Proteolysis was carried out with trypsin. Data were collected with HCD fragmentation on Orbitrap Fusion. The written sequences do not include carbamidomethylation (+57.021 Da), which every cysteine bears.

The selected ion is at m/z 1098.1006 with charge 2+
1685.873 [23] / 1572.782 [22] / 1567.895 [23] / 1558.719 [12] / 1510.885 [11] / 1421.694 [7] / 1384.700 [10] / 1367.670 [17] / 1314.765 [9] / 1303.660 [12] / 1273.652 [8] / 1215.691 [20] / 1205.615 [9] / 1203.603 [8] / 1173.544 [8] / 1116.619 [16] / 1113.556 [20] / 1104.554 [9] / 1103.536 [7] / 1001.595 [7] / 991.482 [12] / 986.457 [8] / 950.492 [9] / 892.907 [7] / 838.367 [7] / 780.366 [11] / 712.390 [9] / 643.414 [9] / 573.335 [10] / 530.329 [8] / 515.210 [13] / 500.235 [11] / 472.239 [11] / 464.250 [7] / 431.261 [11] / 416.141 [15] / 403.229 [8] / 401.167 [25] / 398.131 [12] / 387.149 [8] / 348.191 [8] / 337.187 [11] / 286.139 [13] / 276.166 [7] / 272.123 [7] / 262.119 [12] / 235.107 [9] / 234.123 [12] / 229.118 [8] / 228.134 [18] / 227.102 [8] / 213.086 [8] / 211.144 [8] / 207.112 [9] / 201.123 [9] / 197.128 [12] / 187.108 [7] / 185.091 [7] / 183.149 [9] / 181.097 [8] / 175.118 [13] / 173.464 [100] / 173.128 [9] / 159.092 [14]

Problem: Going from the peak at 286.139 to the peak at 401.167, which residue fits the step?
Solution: Gap: 115.028 | Match: aspartate (D) | Residue mass: 115.027

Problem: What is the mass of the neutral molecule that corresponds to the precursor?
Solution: The calculation (m/z − 1.00728) × 2 returns 2194.187 Da.

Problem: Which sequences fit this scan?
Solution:
  GDIDVQGPVVVDTSAVIVGNIK 0.99

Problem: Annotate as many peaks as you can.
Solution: 286.139 b3, 401.167 b4, 431.261 y4, 472.239 a5, 500.235 b5, 530.329 y5, 643.414 y6, 1001.595 y10, 1116.619 y11, 1215.691 y12, 1314.765 y13, 1510.885 y15, 1567.895 y16

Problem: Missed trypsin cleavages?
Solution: Missed sites: 0.

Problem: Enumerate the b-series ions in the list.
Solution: b3, b4 and b5.